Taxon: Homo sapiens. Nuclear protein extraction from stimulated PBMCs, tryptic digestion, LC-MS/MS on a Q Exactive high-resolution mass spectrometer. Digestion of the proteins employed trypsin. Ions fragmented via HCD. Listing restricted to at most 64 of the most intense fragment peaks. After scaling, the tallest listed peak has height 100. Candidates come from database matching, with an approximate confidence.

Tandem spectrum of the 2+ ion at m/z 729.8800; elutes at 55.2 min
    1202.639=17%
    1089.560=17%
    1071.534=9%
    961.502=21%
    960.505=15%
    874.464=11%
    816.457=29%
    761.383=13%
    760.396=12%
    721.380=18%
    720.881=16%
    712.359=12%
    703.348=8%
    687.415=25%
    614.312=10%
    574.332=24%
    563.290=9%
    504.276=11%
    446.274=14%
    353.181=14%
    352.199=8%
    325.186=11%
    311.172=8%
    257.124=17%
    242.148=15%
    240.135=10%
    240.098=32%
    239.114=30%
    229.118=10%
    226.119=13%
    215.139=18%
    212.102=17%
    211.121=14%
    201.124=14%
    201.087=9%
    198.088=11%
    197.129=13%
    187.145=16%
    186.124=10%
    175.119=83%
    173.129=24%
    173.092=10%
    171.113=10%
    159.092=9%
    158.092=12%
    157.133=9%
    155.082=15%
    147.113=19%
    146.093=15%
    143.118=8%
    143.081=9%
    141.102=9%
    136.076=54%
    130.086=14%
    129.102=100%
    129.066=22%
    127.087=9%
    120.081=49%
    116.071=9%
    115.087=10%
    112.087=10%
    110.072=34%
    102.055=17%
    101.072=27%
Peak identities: a1 = 101.072 | immonium E = 102.055 | immonium R-NH3 = 112.087 | y1-NH3 = 158.092 | y1 = 175.119 | b2-H2O = 239.114 | b2-NH3 = 240.098 | b2 = 257.124 | b3-H2O = 352.199 | b3-NH3 = 353.181 | y4 = 504.276 | parent-H2O^2 = 720.881 | parent-NH3^2 = 721.380 | y6 = 761.383 | y7 = 874.464 | y8 = 961.502 | y9-H2O = 1071.534 | y9 = 1089.560 | y10 = 1202.639
Best candidate: QQIQSIQ(+0.98)QSIER, 50%; alternatively QQIQSIQQ(+0.98)SIER, 45%
Too few site-determining ions to place the modification firmly.
From protein: NHP2-like protein 1 (SNU13, P55769)
Residues: 114-125
Neutral mass: 1457.745 Da